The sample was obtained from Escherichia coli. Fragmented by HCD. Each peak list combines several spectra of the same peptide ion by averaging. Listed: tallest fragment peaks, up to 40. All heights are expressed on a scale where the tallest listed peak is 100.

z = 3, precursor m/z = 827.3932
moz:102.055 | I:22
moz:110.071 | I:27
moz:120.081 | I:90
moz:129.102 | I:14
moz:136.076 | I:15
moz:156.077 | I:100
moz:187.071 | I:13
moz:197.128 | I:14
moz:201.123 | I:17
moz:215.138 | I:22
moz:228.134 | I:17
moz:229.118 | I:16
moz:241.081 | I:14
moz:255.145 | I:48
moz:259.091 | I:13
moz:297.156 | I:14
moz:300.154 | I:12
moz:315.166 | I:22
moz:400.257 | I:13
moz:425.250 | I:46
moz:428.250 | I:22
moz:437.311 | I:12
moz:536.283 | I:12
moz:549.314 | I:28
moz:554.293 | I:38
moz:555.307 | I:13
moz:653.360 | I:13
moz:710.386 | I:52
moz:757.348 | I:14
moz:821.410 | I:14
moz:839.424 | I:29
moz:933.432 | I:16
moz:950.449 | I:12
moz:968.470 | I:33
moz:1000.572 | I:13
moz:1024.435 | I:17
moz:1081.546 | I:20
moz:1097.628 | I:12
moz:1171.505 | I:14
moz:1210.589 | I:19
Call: VTNLTDYGC[Carbamidomethyl]FVEIEEGVEGLVH, confident, 99%
Formula: C109H166N26O38S | Calculated mass: 2479.1577 Da | Intensity explained: 86% | Backbone bonds with an ion: 15 of 21 | Protein match: Small ribosomal subunit protein bS1 (rpsA, P0AG67) | Protein positions: 284-305
Explained peaks: E immonium (102.055), H immonium (110.071), F immonium (120.081), Y immonium (136.076), y1 (156.077), EG internal (187.071), LT-H2O internal (197.128), b2 (201.123), LT internal (215.138), NL internal (228.134), VE internal (229.118), EE-H2O internal (241.081), y2 (255.145), EE internal (259.091), b3-H2O (297.156), EGL internal (300.154), b3 (315.166), a4 (400.257), y4 (425.250), b4 (428.250), y5-H2O (536.283), y5 (554.293), y6 (653.360), y7 (710.386), y8 (839.424), y9-H2O (950.449), y9 (968.470), b9 (1024.435), y10 (1081.546), b10 (1171.505), y11 (1210.589)